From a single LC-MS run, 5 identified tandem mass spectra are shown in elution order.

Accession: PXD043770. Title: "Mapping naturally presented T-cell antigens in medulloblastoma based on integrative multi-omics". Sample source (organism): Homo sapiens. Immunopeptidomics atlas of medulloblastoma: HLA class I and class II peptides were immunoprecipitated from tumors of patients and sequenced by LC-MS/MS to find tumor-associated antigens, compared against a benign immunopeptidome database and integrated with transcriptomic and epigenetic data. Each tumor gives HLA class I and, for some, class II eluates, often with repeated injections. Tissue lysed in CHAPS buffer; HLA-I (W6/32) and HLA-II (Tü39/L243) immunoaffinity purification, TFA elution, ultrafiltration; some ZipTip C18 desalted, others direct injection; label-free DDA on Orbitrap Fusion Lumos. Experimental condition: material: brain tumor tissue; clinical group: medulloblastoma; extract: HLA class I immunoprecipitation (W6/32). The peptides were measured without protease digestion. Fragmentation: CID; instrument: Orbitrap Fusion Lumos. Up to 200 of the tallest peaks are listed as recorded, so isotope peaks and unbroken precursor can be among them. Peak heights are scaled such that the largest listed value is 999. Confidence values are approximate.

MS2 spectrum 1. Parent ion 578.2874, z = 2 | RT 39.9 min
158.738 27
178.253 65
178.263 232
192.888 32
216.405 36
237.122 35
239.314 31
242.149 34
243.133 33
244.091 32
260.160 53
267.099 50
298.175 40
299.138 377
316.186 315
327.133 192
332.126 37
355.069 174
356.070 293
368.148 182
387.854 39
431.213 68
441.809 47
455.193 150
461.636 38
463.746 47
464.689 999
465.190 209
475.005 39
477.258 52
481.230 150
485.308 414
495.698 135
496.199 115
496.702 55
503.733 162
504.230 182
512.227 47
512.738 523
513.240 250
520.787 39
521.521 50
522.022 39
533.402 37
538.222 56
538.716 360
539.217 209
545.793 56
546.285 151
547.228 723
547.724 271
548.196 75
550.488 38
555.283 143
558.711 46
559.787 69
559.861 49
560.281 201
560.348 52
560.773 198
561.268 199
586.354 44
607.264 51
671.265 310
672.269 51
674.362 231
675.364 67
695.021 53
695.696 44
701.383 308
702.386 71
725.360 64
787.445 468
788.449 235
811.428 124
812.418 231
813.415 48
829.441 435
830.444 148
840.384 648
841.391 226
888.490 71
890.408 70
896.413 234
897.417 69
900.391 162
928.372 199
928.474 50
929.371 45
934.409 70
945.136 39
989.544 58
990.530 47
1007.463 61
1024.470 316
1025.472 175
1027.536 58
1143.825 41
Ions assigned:
mz,ion
260.160,y2
485.308,y4
586.354,y5
701.383,y6
829.441,y7
327.133,b2
455.193,b3
671.265,b5
896.413,b7
1024.470,b8
512.738,b8²⁺
242.149,y2-H2O
243.133,y2-NH3
811.428,y7-H2O
812.418,y7-NH3
503.733,b8-H2O²⁺
504.230,b8-NH3²⁺
299.138,a2
513.240,b8²⁺ M+1
672.269,b5 M+1
702.386,y6 M+1
813.415,y7-NH3 M+1
830.444,y7 M+1
897.417,b7 M+1
1025.472,b8 M+1
Interpretation: YYQDTPKQI
Match probability: 99%

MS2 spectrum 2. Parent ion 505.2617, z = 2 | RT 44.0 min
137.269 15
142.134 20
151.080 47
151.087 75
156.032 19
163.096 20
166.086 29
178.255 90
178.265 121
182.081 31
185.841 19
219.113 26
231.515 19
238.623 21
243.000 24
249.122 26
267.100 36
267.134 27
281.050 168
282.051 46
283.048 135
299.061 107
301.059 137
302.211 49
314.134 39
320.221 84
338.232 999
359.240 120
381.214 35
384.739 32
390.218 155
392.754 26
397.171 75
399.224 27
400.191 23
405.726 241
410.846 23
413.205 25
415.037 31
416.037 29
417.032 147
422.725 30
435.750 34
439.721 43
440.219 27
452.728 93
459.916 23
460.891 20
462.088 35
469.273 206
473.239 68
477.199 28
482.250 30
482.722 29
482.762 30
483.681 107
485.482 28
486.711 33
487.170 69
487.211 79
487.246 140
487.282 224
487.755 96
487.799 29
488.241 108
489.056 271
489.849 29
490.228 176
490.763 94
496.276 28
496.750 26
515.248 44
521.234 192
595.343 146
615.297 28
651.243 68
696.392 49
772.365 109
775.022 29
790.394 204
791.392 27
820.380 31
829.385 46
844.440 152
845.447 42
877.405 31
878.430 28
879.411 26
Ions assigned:
mz,ion
166.086,y1
267.134,y2
496.276,y4
595.343,y5
696.392,y6
399.224,y7²⁺
314.134,b3
615.297,b6
844.440,b8
422.725,b8²⁺
249.122,y2-H2O
390.218,y7-H2O²⁺
397.171,b4-H2O
496.750,precursor-NH3²⁺
845.447,b8 M+1
Interpretation: DPTTVTKTF
Match probability: 90%

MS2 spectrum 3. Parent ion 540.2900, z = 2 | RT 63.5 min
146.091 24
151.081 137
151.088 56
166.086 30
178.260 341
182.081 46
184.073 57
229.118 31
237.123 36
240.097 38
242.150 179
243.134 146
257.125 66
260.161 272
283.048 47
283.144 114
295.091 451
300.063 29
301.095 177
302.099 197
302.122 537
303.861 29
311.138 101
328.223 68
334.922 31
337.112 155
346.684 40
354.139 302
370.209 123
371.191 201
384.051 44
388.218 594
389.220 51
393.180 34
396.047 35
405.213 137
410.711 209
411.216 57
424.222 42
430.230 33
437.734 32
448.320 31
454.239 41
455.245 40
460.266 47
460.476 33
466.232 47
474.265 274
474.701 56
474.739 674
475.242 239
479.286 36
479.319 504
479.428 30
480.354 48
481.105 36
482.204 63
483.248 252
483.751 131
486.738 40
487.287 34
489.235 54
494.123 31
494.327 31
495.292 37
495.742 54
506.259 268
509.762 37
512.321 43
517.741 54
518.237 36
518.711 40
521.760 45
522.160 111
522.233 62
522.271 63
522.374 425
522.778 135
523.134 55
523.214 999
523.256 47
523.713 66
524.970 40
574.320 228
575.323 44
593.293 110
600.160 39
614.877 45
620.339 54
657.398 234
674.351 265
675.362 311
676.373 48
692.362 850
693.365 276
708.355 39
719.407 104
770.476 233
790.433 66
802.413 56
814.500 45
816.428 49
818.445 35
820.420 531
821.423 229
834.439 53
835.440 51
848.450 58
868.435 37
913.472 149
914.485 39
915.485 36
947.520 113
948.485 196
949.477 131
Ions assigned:
mz,ion
260.161,y2
388.218,y3
487.287,y4
574.320,y5
675.362,y6
405.213,b3
506.259,b4
593.293,b5
692.362,b6
820.420,b7
948.485,b8
242.150,y2-H2O
243.134,y2-NH3
370.209,y3-H2O
371.191,y3-NH3
489.235,b4-NH3
674.351,b6-H2O
802.413,b7-H2O
389.220,y3 M+1
575.323,y5 M+1
693.365,b6 M+1
821.423,b7 M+1
Interpretation: QYLTSVQQL
Match probability: 99%

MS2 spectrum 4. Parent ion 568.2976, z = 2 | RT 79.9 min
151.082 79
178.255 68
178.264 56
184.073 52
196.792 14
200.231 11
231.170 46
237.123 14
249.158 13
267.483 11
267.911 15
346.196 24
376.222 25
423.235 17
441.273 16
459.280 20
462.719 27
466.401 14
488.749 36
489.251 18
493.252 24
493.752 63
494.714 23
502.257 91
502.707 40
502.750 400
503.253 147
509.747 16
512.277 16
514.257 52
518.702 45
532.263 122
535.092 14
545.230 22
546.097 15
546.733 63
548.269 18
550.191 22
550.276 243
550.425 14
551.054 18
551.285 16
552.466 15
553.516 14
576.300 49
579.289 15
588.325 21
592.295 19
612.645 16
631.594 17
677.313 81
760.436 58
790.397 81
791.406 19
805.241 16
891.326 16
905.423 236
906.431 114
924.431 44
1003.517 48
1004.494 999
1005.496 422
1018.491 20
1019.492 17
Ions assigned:
mz,ion
231.170,y2
346.196,y3
459.280,y4
588.325,y5
548.269,b5
677.313,b6
790.397,b7
905.423,b8
1004.494,b9
441.273,y4-H2O
791.406,b7 M+1
906.431,b8 M+1
1005.496,b9 M+1
Interpretation: LPSSYELDVL
Match probability: 95%

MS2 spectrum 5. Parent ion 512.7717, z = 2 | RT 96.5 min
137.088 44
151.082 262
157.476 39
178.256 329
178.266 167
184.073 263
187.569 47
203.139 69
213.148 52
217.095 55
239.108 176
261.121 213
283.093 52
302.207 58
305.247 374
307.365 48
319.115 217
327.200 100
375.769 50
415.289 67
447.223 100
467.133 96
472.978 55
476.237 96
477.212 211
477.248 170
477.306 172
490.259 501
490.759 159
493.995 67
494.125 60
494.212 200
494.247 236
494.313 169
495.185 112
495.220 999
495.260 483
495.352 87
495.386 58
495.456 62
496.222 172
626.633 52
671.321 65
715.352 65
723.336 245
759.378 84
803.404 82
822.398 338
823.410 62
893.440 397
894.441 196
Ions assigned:
mz,ion
203.139,y2
302.207,y3
415.289,y4
723.336,b6
822.398,b7
893.440,b8
894.441,b8 M+1
Interpretation: FAFDEIVAL
Match probability: 90%